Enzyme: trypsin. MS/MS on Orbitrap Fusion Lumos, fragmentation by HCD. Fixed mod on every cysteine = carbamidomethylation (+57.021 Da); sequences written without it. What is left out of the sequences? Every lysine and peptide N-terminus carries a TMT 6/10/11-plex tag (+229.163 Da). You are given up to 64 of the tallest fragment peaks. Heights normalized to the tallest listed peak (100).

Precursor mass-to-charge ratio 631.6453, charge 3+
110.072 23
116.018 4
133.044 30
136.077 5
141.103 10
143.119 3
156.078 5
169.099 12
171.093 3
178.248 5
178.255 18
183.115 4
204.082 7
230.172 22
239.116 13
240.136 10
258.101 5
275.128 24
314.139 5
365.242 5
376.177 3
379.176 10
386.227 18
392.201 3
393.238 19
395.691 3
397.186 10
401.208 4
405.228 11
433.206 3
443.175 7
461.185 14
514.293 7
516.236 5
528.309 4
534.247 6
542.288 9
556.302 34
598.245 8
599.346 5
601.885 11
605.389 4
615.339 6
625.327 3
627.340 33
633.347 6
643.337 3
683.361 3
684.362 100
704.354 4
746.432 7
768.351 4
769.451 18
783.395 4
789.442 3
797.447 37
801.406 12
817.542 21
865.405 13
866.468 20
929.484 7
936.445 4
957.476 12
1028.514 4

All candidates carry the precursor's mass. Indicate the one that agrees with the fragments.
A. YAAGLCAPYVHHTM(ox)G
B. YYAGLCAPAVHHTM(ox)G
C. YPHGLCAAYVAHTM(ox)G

Best fit: B
Series b and y, matched ions: 3 for A, 13 for B and 7 for C.

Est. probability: 85%
Alternative assignments: YYAGLCAPAVHH(ox)TMG - 10%
Assigned peaks, taking the likeliest candidate:
y4+	461.185
y5+	598.245
y7+	768.351
y8+	865.405
y8++	433.206
y9+	936.445
b1+	393.238
b2+	556.302
b3+	627.340
b4+	684.362
b5+	797.447
b6+	957.476
b7+	1028.514
y4-CH4SO+	397.186
y4-H2O+	443.175
y5-CH4SO+	534.247
y7-CH4SO+	704.354
y8-CH4SO+	801.406
y8-CH4SO++	401.208
a1+	365.242
a2+	528.309
a3+	599.346
a5+	769.451
a6+	929.484
int. AP-CO	141.103
int. AP	169.099
int. HT	239.116
int. APA	240.136
int. HH	275.128
int. HHT	376.177
int. PAVH	405.228
int. PAVHH	542.288
int. PAVHHT	643.337
H immonium	110.072
C(cam) immonium	133.044
Y immonium	136.077
tag ion	230.172